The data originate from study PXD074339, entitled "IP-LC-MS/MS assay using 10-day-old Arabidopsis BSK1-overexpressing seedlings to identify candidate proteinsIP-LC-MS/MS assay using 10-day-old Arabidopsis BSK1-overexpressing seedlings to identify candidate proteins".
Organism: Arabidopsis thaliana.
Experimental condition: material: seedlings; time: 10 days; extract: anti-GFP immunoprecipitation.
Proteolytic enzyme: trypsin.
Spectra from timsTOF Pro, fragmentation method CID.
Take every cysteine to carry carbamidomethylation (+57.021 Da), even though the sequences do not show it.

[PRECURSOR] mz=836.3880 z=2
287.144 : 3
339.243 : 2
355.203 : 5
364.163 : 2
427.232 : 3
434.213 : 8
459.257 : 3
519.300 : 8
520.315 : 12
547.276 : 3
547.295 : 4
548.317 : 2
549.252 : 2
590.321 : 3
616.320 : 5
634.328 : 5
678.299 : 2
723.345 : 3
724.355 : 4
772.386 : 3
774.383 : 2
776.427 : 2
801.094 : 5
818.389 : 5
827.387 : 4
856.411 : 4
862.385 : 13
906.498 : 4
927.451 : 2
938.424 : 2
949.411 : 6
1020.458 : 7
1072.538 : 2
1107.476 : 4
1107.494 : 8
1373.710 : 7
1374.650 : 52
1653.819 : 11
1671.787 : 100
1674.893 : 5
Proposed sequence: EPAPGISASPSEENMR
How sure: very high
PTMs: none
Formula: C68H110N20O27S
Calculated mass: 1670.7570 Da
Error: +2.7 ppm
Matched intensity: 65%
Measured neutral mass: 1670.761 Da
Residues whose order the peaks leave open: E1-P2, P4-I6, P10-S11, E13-R16
Assigned peaks:
int PGIS 355.203
b5-H2O 434.213
b6-H2O 547.295
y4 549.252
b7-H2O 634.328
y5 678.299
y14^2 723.345
precursor-H2O^2 827.387
y7 862.385
y8 949.411
y9 1020.458
y10 1107.476
y13 1374.650
precursor 1671.787